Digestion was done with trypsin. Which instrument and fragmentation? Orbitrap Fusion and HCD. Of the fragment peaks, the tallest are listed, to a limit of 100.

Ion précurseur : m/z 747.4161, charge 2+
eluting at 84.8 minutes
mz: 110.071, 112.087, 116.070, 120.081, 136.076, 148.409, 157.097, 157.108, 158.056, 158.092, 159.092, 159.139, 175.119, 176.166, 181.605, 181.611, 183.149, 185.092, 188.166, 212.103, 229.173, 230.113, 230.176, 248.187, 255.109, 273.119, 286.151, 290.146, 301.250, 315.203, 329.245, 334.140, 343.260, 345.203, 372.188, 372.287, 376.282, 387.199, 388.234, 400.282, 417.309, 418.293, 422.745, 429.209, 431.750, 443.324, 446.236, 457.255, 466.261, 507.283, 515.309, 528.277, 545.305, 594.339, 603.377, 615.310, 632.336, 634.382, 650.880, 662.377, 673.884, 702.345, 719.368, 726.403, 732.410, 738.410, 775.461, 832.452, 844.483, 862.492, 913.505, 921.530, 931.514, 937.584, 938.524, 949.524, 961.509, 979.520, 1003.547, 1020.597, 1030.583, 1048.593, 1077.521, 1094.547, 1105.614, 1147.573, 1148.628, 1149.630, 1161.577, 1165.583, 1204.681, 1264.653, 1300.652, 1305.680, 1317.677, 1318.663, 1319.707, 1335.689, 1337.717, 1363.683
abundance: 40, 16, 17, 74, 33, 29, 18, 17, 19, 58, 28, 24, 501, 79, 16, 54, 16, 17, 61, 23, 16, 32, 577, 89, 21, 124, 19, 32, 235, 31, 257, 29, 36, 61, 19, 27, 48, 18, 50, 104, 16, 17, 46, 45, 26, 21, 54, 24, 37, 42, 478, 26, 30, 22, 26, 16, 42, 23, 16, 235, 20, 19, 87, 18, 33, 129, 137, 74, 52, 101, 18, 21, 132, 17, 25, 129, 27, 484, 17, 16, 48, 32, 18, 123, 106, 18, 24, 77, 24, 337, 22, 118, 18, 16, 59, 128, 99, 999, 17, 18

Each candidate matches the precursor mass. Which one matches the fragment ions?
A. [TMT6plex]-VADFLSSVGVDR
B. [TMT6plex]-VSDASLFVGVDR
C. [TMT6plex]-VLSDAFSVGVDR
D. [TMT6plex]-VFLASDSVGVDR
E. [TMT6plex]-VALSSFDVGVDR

(A)

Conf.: 0.99
Fragment ions:
175.119  y1
979.520  y9
515.309  b3
1165.583  y11
329.245  b1
662.377  b4
775.461  b5
931.514  b7-H2O
738.410  precursor-H2O 2+
949.524  b7
273.119  y2-NH3
1094.547  y10
1105.614  b9
400.282  b2
862.492  b6
1319.707  b11
719.368  y7
832.452  y8
120.081  Imm-F
158.092  y1-NH3
446.236  y4
844.483  b6-H2O
1030.583  b8-H2O
429.209  y4-NH3
632.336  y6
1048.593  b8
290.146  y2
545.305  y5
334.140  int ADF
961.509  y9-H2O
372.287  a2
528.277  y5-NH3
1204.681  b10
921.530  a7
702.345  y7-NH3
372.188  y3-NH3
157.097  int VG
1077.521  y10-NH3
1147.573  y11-H2O
157.108  y1-H2O
112.087  Imm-R-NH3
1020.597  a8
615.310  y6-NH3